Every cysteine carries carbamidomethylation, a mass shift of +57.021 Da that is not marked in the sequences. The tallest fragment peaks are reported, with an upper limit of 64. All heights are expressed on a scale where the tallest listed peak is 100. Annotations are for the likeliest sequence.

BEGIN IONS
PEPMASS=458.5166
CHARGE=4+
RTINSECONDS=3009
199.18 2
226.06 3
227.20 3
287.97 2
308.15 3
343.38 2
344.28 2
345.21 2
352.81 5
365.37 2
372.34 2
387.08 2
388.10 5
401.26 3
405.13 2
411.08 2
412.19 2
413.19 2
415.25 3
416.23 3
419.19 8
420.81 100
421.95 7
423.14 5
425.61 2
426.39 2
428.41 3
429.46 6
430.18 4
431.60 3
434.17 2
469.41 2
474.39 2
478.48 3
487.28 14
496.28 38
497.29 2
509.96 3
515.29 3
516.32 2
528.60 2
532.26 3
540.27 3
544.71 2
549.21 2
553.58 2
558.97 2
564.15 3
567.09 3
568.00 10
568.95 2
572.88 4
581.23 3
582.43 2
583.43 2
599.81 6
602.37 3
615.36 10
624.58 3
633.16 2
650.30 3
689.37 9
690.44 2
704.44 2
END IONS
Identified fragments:
b4 419.19
y7 2+ 420.81
b10-H2O 2+ 487.28
b10 2+ 496.28
b5 532.26
y5 615.36
Top hit: PAIHITAATDPKVEIVR
Reliability: 99%
Competing matches: none found
Mods: none
Theoretical neutral mass: 1830.0363 Da
Error: +0.5 ppm
Intensity explained: 49%
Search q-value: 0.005
Precursor neutral mass: 1830.037 Da

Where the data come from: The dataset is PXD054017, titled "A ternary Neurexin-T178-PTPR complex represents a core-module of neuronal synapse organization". The study's record names Mus musculus and Rattus norvegicus. Experimental condition: material: brain membrane fraction; treatment: affinity purification with anti-NXPH1; method: Orbitrap Elite, CID top10. The protein sample was treated with trypsin for digestion. Fragmentation used: CID. MS2 resolution: low (0.5 m/z tolerance).